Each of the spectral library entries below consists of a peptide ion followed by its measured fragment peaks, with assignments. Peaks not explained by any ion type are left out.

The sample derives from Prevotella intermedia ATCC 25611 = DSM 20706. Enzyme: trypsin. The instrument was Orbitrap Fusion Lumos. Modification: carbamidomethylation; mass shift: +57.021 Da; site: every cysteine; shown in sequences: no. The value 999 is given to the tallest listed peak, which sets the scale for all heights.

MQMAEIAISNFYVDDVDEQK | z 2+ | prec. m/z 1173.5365
    129.102 : 139 <y1-H2O>
    130.086 : 96 <y1-NH3>
    147.113 : 92 <y1>
    175.090 : 109 <int. MA-CO>
    201.087 : 116 <int. AE>
    203.085 : 218 <int. MA>
    243.080 : 133 <b2-NH3>
    243.134 : 70 <int. EI>
    258.145 : 250 <y2-NH3>
    260.107 : 999 <b2>
    275.172 : 130 <y2>
    314.172 : 200 <int. AEI>
    331.144 : 185 <int. QMA>
    332.128 : 385 <int. MAE>
    349.151 : 223 <int. SNF>
    385.209 : 191 <int. AEIA>
    386.205 : 240 <y3-H2O>
    391.149 : 329 <b3>
    404.215 : 183 <y3>
    425.182 : 111 <int. NFY>
    445.157 : 117 <b4-NH3>
    445.213 : 131 <int. MAEI>
    460.187 : 127 <int. QMAE>
    462.185 : 230 <b4>
    462.234 : 84 <int. ISNF>
    501.230 : 82 <y4-H2O>
    512.214 : 90 <int. SNFY>
    519.242 : 473 <y4>
    574.203 : 167 <b5-NH3>
    591.228 : 275 <b5>
    618.311 : 300 <y5>
    704.314 : 110 <b6>
    733.336 : 402 <y6>
    775.350 : 161 <b7>
    848.365 : 468 <y7>
    947.432 : 319 <y8>
    1110.495 : 321 <y9>
    1257.561 : 147 <y10>
    1371.610 : 157 <y11>
    1458.639 : 629 <y12>
    1571.723 : 234 <y13>
    1625.741 : 103 <y14-NH3>
    1642.758 : 402 <y14>
    1755.838 : 123 <y15>
Probability: 99%

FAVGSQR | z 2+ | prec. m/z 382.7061
    72.080 : 99 <V immonium>
    101.071 : 24 <Q immonium>
    112.087 : 16 <R-NH3 immonium>
    120.081 : 999 <F immonium>
    129.102 : 14 <int. VG-CO>
    143.118 : 41 <int. AV-CO>
    157.097 : 15 <int. VG>
    158.092 : 19 <y1-NH3>
    171.113 : 15 <int. AV>
    175.119 : 96 <y1>
    191.118 : 366 <a2>
    216.098 : 17 <int. SQ>
    219.113 : 212 <b2>
    286.151 : 37 <y2-NH3>
    303.178 : 13 <y2>
    373.184 : 23 <y3-NH3>
    390.210 : 39 <y3>
    429.220 : 22 <y4-H2O>
    430.205 : 44 <y4-NH3>
    447.231 : 440 <y4>
    528.290 : 16 <y5-H2O>
    529.274 : 30 <y5-NH3>
    546.300 : 500 <y5>
    600.313 : 12 <y6-NH3>
    617.337 : 229 <y6>
Probability: 99%